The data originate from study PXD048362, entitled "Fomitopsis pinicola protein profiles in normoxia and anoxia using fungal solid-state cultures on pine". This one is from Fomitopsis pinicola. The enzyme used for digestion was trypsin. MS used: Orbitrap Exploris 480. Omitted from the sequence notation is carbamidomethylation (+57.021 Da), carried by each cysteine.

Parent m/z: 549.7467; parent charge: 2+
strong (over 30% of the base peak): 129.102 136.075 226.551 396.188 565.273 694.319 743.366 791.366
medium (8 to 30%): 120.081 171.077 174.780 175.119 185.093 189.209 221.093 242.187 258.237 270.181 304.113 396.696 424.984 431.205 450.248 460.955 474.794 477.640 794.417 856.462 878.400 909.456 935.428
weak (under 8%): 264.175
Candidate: YGSPEDFQR
Assignment confidence: 99%
Alternatives: none
Formula: C48H67N13O17
Precursor error: +1.0 ppm
Intensity explained: 48%
Cleavages seen: 7 of 8
Marked peaks: Imm-Y (136.075) | y6^2+ (396.188) | y6 (791.366) | y4 (565.273) | y5 (694.319) | y1 (175.119) | y8 (935.428) | b2 (221.093) | y3 (450.248) | Imm-F (120.081) | y7 (878.400) | int. SP (185.093)